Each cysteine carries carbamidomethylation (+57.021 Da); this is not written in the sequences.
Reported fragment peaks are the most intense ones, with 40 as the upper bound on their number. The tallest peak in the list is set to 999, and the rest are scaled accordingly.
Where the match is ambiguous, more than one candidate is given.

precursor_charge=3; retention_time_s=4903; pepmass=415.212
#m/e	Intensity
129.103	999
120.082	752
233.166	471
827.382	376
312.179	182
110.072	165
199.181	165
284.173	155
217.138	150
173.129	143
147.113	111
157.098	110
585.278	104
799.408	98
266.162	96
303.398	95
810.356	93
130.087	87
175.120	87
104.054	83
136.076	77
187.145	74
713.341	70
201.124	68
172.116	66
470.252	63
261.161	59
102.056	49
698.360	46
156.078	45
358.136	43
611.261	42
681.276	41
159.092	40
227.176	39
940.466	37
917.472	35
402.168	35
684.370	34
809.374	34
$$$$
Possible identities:
1. GVFINNEWHK, 0.99
Calculated mass: 1242.6146 Da | Bond coverage: 7 of 9 | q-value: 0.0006 | Observed mass: 1242.614 Da
Fragment assignments:
- y1, 147.113
- y2, 284.173
- y3, 470.252
- y5, 713.341
- y6, 827.382
- y7, 940.466
- b2, 157.098
- y1-NH3, 130.087
- y2-H2O, 266.162
- y6-H2O, 809.374
- y6-NH3, 810.356
- a2, 129.103
- int. FI-CO, 233.166
- int. FI, 261.161
- int. NNE, 358.136
- E immonium, 102.056
- H immonium, 110.072
- F immonium, 120.082
- W immonium, 159.092

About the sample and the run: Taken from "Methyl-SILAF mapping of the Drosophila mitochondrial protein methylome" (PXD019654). The sample analysed here came from Drosophila melanogaster. Digestion enzyme: trypsin. Fragmentation type: HCD.